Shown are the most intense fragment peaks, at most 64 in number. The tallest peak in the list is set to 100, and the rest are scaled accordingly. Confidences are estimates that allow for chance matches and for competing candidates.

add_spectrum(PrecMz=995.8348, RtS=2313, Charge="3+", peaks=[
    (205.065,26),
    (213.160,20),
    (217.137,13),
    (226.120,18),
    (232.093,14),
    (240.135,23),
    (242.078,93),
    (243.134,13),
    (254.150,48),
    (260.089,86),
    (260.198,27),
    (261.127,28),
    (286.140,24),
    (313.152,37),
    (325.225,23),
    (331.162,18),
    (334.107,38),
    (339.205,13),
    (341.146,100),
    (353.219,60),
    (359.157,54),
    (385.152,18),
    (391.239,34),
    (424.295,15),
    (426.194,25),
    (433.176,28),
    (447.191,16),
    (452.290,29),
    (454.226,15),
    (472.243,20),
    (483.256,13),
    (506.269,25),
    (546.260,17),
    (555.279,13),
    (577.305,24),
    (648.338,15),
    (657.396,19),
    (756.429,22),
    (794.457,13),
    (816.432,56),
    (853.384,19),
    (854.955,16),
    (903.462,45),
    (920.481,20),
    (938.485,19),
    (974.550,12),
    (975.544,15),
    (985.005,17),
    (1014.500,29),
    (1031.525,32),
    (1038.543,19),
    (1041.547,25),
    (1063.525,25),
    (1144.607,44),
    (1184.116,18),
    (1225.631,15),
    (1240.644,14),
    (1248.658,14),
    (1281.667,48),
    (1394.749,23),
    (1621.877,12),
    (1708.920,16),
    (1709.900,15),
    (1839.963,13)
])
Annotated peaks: 260.198 is y2 +IK; 391.239 is y3 +M; 506.269 is y4 +D; 577.305 is y5 +A; 648.338 is y6 +A; 816.432 is y8 +PA; 903.462 is y9 +S; 1031.525 is y10 +Q; 1144.607 is y11 +I; 1281.667 is y12 +H; 1394.749 is y13 +L; 1621.877 is y16 +GGL; 1708.920 is y17 +S; 854.955 is y17++; 1839.963 is y18 +M; 920.481 is y18++; 985.005 is y19++ +E; 1041.547 is y20++ +I; 1184.116 is y23++ +GEV; 938.485 is y27+++; 260.089 is b3 +DGS; 359.157 is b4 +V; 472.243 is b5 +I; 1014.500 is y10-NH3; 242.078 is b3-H2O; 341.146 is b4-H2O; 454.226 is b5-H2O; 555.279 is b6-CH4SO; 232.093 is a3; 331.162 is a4; 205.065 is internal M(+15.99)G; 213.160 is internal VI; 240.135 is internal PAA; 243.134 is internal IE; 261.127 is internal IM(+15.99); 286.140 is internal GEV; 313.152 is internal QSP; 334.107 is internal M(+15.99)GE; 433.176 is internal M(+15.99)GEV; 447.191 is internal IM(+15.99)GE
Putative peptide: DGSVIM(+15.99)GEVIEMSGGLLHIQSPAAADMIK (0.99)
Elemental formula: C127H213N33O43S3
Monoisotopic mass: 2984.4657 Da
Error: +5.6 ppm
Explained intensity: 71%
Order not shown by the fragments: D1-G2, G7-V9, G14-L16, P22-A23, I28-K29

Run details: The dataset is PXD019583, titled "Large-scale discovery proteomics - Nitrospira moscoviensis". Organism(s): Nitrospira moscoviensis. Sample conditions: strain: M-1; genome: NZ_CP011801.1; material: cells; medium: NOB mineral salts medium with nitrite; setting: membrane bioreactor, steady state; extract: membrane protein fraction (DDM solubilised). Cleaved with trypsin. The mass spectrometer was Q Exactive.